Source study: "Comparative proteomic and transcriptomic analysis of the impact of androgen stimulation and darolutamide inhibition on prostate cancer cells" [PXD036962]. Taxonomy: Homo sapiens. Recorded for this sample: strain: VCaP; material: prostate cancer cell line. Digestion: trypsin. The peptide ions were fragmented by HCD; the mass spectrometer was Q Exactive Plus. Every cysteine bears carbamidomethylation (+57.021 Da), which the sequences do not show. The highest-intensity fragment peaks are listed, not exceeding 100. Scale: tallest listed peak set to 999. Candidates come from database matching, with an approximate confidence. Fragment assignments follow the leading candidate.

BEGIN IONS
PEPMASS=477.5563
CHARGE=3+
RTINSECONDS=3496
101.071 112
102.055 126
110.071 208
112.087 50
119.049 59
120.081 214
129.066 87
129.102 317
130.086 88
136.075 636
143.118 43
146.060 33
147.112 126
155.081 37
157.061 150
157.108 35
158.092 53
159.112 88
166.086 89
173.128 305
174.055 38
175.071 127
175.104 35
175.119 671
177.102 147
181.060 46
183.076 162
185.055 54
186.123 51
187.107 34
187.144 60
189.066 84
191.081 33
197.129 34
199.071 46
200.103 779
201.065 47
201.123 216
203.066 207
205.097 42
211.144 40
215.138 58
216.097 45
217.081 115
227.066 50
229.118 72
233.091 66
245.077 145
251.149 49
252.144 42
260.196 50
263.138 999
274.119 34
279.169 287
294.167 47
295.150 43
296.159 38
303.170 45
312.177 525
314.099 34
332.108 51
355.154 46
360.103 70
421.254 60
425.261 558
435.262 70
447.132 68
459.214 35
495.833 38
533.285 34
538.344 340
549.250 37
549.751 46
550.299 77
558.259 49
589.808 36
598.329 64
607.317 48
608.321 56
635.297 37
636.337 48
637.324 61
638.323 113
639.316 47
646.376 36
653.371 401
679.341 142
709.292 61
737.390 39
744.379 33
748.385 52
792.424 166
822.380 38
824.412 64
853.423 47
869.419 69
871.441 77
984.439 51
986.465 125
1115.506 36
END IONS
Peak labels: 175.119 y1; 312.177 y2; 425.261 y3; 538.344 y4; 653.371 y5; 871.441 y6; 986.465 y7; 1115.506 y8; 558.259 y8++; 201.123 b2; 157.108 y1-H2O; 158.092 y1-NH3; 294.167 y2-H2O; 295.150 y2-NH3; 853.423 y6-H2O; 549.250 y8-H2O++; 173.128 a2; 314.099 internal SDE-H2O; 332.108 internal SDE; 360.103 internal DED; 447.132 internal SDED; 102.055 imm(E); 110.071 imm(H); 112.087 imm(R-NH3); 549.751 y8-H2O++ isotope
Peptide call: ISDEDW[Dioxidation]DIIHR
ID confidence: strong
Calculated mass: 1429.6474 Da; Error: -0.2 ppm; Share of listed intensity explained: 35%; Cleavages seen: 9 of 10; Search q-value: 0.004; Taxon: Homo sapiens; Neutral mass: 1429.647 Da; Residues the ladder does not order: I1-S2